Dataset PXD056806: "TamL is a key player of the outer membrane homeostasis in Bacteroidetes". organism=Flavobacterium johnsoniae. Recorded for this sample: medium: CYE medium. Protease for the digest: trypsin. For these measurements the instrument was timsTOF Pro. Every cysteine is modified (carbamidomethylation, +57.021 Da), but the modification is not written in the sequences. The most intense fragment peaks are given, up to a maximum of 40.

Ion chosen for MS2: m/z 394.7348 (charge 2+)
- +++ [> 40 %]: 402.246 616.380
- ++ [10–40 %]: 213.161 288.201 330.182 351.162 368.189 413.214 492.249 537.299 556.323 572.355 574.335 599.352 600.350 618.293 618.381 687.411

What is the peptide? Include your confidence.
TATINIR (98%)

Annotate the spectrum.
616.38 = y5, 402.25 = y3, 599.35 = y5-NH3, 288.20 = y2, 687.41 = y6

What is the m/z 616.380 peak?
The signal at m/z 616.380 corresponds to y5, namely the last 5 residues (TINIR), charge 1+.

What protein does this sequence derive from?
TonB-linked outer membrane protein, SusC/RagA family (SAMN05444388_102376, A0A1M5J463), residues 160 to 166.

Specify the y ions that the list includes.
y2, y3, y5 and y6.

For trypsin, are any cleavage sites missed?
None.